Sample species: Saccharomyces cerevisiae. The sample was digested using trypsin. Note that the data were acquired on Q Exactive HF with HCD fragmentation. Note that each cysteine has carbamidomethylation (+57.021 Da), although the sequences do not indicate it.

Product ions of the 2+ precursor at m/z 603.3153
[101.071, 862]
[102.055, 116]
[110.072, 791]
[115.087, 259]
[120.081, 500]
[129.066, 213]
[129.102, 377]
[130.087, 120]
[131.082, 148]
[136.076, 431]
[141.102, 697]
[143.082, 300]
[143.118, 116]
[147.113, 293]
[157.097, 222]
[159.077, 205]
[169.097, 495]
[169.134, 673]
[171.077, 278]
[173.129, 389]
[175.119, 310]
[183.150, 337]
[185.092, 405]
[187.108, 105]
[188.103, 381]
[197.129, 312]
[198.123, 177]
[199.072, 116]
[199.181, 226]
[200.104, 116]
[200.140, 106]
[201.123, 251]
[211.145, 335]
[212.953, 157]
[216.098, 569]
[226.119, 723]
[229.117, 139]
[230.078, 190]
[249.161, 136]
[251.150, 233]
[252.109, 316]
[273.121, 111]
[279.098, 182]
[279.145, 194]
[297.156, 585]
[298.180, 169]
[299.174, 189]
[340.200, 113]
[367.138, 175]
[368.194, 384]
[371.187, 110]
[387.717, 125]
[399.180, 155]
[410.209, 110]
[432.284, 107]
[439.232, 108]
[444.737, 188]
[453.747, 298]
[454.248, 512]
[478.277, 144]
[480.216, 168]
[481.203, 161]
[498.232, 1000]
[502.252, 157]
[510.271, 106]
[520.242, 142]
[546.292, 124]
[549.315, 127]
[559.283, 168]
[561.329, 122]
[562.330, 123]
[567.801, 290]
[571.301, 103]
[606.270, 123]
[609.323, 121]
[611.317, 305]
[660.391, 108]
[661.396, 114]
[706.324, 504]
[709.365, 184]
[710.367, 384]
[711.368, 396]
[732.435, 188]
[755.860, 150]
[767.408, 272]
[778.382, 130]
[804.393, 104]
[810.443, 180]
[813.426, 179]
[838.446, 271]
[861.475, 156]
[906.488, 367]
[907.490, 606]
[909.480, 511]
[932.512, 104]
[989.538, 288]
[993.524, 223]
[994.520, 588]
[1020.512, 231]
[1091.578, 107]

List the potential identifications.
APQAAGVIHNDL, very high, 99%

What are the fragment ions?
101.071: immonium Q; 110.072: immonium H; 141.102: a2+; 169.097: b2+; 200.104: int AAG; 229.117: y2-H2O+; 279.145: b3-H2O+; 297.156: b3+; 299.174: int AAGV; 340.200: a4+; 367.138: int HND; 368.194: b4+; 439.232: b5+; 481.203: y4-NH3+; 498.232: y4+; 510.271: y10-H2O++; 559.283: y11-NH3++; 567.801: y11++; 611.317: y5+; 767.408: y7+; 838.446: y8+; 909.480: y9+; 1020.512: y10-NH3+

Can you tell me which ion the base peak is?
The ion y4+ accounts for m/z 498.232: the last 4 residues (HNDL), charge 1+.

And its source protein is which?
Obg-like ATPase 1 (OLA1, P38219), residues 329 to 340.

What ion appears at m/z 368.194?
m/z 368.194, ion b4+, the first 4 residues (APQA), charge 1+.

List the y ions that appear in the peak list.
y4, y5, y7, y8, y9 and y11.